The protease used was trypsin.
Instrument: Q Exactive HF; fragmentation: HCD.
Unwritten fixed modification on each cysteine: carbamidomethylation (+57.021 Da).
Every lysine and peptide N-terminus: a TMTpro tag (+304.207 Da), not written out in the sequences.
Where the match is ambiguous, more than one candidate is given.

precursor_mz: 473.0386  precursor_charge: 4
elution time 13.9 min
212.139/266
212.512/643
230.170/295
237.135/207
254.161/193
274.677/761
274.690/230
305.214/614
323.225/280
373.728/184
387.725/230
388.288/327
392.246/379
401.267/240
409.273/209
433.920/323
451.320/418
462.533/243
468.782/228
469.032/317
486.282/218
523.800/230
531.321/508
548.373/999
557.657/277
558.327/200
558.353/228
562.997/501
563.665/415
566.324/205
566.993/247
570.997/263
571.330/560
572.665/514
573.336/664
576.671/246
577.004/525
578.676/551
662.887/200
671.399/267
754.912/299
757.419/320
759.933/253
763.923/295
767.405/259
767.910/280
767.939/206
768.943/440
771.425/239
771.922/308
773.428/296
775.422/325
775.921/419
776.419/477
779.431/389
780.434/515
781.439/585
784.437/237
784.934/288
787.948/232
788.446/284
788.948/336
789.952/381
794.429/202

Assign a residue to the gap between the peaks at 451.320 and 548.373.
Here the gap is 97.053, a match for proline (P) with its residue mass of 97.053.

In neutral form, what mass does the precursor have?
Neutral mass = 4 × (m/z − 1.00728) = 1888.125 Da.

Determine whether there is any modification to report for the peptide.
Modifications to report: none.

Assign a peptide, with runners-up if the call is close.
SRPETGRPRPK (confidence 0.99)

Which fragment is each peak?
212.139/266 ?
212.512/643 ?
230.170/295 ?
237.135/207 ?
254.161/193 ?
274.677/761 b2++
274.690/230 y2++
305.214/614 cleaved tag
323.225/280 ?
373.728/184 ?
387.725/230 b4++
388.288/327 ?
392.246/379 b1+
401.267/240 y4++
409.273/209 ?
433.920/323 ?
451.320/418 y1+
462.533/243 ?
468.782/228 parent-NH3++++
469.032/317 parent-NH3++++ M+1
486.282/218 ?
523.800/230 ?
531.321/508 b2-NH3+
548.373/999 y2+
557.657/277 ?
558.327/200 ?
558.353/228 y7++
562.997/501 ?
563.665/415 ?
566.324/205 ?
566.993/247 ?
570.997/263 ?
571.330/560 ?
572.665/514 ?
573.336/664 ?
576.671/246 ?
577.004/525 ?
578.676/551 ?
662.887/200 ?
671.399/267 ?
754.912/299 ?
757.419/320 b4-NH3+
759.933/253 ?
763.923/295 ?
767.405/259 ?
767.910/280 ?
767.939/206 ?
768.943/440 ?
771.425/239 ?
771.922/308 ?
773.428/296 ?
775.422/325 ?
775.921/419 ?
776.419/477 ?
779.431/389 ?
780.434/515 ?
781.439/585 ?
784.437/237 ?
784.934/288 ?
787.948/232 ?
788.446/284 ?
788.948/336 ?
789.952/381 ?
794.429/202 ?

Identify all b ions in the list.
b1, b2 and b4.

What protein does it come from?
Small ribosomal subunit protein eS10 (Rps10, P63325), residues 97 to 107; the same sequence is also encoded elsewhere (other genes: 1).

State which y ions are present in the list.
y1, y2, y4 and y7.